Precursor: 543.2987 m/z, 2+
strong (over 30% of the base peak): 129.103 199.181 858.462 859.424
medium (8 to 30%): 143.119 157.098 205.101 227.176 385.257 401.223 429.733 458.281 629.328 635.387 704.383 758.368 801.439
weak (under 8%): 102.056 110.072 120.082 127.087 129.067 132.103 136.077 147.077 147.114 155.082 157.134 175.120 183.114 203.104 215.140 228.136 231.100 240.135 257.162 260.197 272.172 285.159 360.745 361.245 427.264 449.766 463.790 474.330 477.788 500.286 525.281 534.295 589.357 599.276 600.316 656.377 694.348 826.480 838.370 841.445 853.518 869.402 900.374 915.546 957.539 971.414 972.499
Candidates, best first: {"AGVGPDDLTIK": "99%"}
Modifications: none | Formula: C47H80N12O17 | Monoisotopic mass: 1084.5764 Da | Precursor mass error: +5.9 ppm | Matched intensity: 35% | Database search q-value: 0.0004 | Source protein: Recombination protein RecR (recR, A0A1M6HTX5) | Position in protein: 116-126 | Measured neutral mass: 1084.583 Da | Cleavage: one end was not made by the enzyme
Matched peaks:
- b2, 129.067
- y1-H2O, 129.103
- y1, 147.114
- b3, 228.136
- a4, 257.162
- y2, 260.197
- b4, 285.159
- y3, 361.245
- y7 2+, 401.223
- y8 2+, 429.733
- y4, 474.330
- precursor-H2O 2+, 534.295
- y5, 589.357
- y6, 704.383
- y7, 801.439
- y8-NH3, 841.445
- y8, 858.462
- y9, 957.539

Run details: Biological source: Desulfofundulus sp. TPOSR. Digestion enzyme: trypsin. The instrument in this experiment was Orbitrap Exploris 480; ions were fragmented by HCD.